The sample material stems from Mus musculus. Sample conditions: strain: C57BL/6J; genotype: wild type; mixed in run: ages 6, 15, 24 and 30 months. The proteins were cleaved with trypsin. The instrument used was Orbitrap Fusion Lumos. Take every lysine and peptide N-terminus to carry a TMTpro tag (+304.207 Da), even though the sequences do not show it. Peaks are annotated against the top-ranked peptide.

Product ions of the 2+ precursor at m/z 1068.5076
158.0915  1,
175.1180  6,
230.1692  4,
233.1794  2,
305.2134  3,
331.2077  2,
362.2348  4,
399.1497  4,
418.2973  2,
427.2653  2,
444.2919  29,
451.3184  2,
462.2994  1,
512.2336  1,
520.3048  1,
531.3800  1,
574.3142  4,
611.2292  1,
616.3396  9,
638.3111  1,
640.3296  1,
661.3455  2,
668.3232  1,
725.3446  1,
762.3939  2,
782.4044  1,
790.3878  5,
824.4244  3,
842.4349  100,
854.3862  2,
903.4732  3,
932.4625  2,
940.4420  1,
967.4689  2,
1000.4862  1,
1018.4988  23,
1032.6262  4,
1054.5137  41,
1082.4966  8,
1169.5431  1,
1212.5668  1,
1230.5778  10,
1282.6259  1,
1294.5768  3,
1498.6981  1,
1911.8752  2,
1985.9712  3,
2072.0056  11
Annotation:
158.0915 y1-NH3
175.1180 y1
305.2134 intact tag
331.2077 y3
362.2348 b1
399.1497 int DPEG
427.2653 y4-NH3
444.2919 y4
512.2336 int PEGDL
574.3142 b3-CH4SO
611.2292 int PDPEGD
616.3396 y6
638.3111 b3
661.3455 b4-CH4SO
725.3446 b4
790.3878 b5-CH4SO
824.4244 y8-H2O
842.4349 y8
854.3862 b5
903.4732 b6-CH4SO
940.4420 y9-NH3
967.4689 b6
1018.4988 b7-CH4SO
1054.5137 y10
1082.4966 b7
1169.5431 y11
1230.5778 b9-CH4SO
1282.6259 y12
1294.5768 b9
1498.6981 y14
Possible identities:
* GM[Oxidation]ESELDPDPEGDLGVR - 0.99
Modifications: oxidation on M2
Elemental formula: C82[13C]7H143N21[15N]2O35S
Calculated mass: 2135.0013 Da
Precursor mass error: -0.3 ppm
Intensity explained: 87%
From protein: Single Ig IL-1-related receptor (Sigirr, Q9JLZ8)
Residues: 342-358
Taxon: Mus musculus
Order not fixed by the main ion series: M2-E3, P8-D9, P10-E11, G12-D13, G15-V16